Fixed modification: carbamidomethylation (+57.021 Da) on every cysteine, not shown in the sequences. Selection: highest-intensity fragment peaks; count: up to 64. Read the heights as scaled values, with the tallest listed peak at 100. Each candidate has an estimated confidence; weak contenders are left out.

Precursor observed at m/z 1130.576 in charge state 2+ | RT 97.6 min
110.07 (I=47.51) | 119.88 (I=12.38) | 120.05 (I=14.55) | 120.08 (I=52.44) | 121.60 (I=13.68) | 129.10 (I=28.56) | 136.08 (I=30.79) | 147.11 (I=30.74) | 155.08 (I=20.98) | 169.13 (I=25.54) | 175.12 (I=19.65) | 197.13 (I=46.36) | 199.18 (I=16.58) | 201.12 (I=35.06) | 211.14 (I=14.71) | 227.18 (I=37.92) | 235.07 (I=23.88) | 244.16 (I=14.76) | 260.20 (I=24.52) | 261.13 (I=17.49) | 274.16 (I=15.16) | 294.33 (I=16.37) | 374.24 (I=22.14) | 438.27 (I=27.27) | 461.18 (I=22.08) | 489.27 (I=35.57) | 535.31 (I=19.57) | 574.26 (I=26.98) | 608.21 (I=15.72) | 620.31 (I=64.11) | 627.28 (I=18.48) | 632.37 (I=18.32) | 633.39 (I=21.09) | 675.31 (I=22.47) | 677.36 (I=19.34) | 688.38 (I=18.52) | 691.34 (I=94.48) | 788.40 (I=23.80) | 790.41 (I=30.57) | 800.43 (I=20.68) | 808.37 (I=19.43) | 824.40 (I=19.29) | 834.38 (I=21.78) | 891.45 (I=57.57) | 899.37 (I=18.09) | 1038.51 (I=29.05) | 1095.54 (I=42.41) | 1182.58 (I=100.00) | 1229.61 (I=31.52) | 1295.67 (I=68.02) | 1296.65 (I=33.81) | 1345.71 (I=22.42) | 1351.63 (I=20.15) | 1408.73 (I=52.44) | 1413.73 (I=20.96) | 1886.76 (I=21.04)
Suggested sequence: LLM(ox)SGGGGYLLSGFTVAMDNLK
Confidence: high
Runners-up: n/a
Matched intensity: 55%
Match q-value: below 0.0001
Protein match: tRNA (adenine(58)-N(1))-methyltransferase non-catalytic subunit TRM6 (TRMT6, Q9UJA5)
Order not fixed by the main ion series: M3-Y9
Peak assignments:
147.11: y1
260.20: y2
374.24: y3
489.27: y4
620.31: y5
691.34: y6
790.41: y7
891.45: y8
1038.51: y9
1095.54: y10
1182.58: y11
1295.67: y12
1408.73: y13
227.18: b2
129.10: y1-H2O
834.38: b9-H2O
199.18: a2
201.12: int. LS
235.07: int. M(ox)S
261.13: int. LM(ox)
120.08: Imm-F
136.08: Imm-Y

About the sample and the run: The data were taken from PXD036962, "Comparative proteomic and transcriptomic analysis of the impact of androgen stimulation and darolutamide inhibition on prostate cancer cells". Species sampled: Homo sapiens. Conditions of this sample: strain: VCaP; material: prostate cancer cell line. For digestion, trypsin was used. Peptides were fragmented with HCD and the spectra were recorded on Q Exactive Plus.